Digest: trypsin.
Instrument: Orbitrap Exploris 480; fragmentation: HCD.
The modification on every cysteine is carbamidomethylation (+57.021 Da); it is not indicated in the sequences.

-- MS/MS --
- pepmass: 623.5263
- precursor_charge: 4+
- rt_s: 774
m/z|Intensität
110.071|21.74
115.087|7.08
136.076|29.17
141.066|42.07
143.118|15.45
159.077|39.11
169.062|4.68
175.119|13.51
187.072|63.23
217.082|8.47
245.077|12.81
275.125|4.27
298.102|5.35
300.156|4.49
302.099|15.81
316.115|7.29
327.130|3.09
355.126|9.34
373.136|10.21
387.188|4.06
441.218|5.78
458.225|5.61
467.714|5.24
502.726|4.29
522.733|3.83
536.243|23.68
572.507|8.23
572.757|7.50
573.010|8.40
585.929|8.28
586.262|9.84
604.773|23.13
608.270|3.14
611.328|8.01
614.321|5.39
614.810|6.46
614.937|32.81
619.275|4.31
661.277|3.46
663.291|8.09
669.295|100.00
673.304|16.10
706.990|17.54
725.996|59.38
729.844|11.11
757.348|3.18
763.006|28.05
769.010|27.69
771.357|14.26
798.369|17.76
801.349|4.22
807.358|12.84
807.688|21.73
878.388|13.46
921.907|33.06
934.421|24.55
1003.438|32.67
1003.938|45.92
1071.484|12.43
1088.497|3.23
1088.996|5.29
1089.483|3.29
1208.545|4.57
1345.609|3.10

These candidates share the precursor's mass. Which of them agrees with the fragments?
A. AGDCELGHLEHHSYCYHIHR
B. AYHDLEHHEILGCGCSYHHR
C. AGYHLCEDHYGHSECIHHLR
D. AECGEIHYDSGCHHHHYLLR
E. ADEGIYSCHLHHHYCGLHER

E, ADEGIYSCHLHHHYCGLHER. b and y ions with a match: 2 for A, 3 for B, 2 for C, 2 for D and 28 for E.

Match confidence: 0.99
Peaks accounted for:
| m/z | ion |
|---|---|
| 110.071 | Imm-H |
| 136.076 | Imm-Y |
| 159.077 | a2 |
| 169.062 | b2-18 |
| 175.119 | y1 |
| 187.072 | b2 |
| 217.082 | DE-28 internal |
| 245.077 | DE internal |
| 275.125 | HH internal |
| 298.102 | b3-18 |
| 300.156 | EGI internal |
| 302.099 | DEG internal |
| 316.115 | b3 |
| 355.126 | b4-18 |
| 373.136 | b4 |
| 441.218 | y3 |
| 467.714 | y7^2 |
| 536.243 | y8^2 |
| 585.929 | y13^3 |
| 586.262 | y13^3 isotope |
| 604.773 | y9^2 |
| 611.328 | y5 |
| 614.937 | y14^3 |
| 619.275 | parent-17^4 |
| 669.295 | y15^3 |
| 673.304 | y10^2 |
| 706.990 | y16^3 |
| 725.996 | y17^3 |
| 729.844 | y11^2 |
| 769.010 | y18^3 |
| 771.357 | y6 |
| 798.369 | y12^2 |
| 807.358 | y19^3 |
| 807.688 | y19^3 isotope |
| 878.388 | y13^2 |
| 921.907 | y14^2 |
| 934.421 | y7 |
| 1003.438 | y15^2 |
| 1003.938 | y15^2 isotope |
| 1071.484 | y8 |
| 1088.497 | y17^2 |
| 1088.996 | y17^2 isotope |
| 1208.545 | y9 |
| 1345.609 | y10 |